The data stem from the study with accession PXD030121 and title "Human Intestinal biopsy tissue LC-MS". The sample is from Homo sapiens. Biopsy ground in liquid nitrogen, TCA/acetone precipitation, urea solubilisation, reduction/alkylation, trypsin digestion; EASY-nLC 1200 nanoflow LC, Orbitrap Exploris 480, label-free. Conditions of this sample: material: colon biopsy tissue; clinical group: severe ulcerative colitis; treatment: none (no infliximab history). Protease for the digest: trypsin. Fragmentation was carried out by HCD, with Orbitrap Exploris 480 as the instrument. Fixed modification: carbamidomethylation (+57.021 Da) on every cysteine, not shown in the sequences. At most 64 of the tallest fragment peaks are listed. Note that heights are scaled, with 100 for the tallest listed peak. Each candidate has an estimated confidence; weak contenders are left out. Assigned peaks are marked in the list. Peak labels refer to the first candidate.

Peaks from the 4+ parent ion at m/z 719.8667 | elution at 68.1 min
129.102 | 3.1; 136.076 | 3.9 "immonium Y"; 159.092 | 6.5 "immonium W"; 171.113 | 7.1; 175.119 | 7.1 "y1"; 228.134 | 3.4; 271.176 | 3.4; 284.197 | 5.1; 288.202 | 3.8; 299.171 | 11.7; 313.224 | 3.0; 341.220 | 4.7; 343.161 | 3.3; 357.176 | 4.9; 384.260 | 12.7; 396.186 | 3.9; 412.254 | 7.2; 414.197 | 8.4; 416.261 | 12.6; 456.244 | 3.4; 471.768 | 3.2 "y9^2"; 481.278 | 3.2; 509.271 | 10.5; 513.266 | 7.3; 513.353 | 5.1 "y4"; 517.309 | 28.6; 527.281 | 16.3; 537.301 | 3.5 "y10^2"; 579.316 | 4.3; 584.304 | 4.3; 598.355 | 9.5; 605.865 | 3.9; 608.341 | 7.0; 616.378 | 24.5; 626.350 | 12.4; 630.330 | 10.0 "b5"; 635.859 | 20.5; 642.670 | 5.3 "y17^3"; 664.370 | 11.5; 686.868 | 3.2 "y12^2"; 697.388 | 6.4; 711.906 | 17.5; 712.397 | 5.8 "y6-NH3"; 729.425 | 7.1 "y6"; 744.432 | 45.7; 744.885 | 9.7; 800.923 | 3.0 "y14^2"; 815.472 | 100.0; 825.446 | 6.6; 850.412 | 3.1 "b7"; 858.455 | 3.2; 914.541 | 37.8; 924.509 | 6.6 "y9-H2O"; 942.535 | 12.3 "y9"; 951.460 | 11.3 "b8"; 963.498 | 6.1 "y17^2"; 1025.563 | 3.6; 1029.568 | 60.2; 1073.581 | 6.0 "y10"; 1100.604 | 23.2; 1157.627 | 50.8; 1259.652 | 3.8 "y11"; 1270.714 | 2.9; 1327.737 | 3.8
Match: KLMEQYGTPNNIDIWMGGVSEPLKR 0.90
PTMs: none; Chemical formula: C127H202N34O38S2; Calculated mass: 2875.4361 Da; Precursor error: +0.6 ppm; Bond coverage: 11 of 24; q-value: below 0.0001; From protein: Myeloperoxidase (MPO, P05164); Observed mass: 2875.438 Da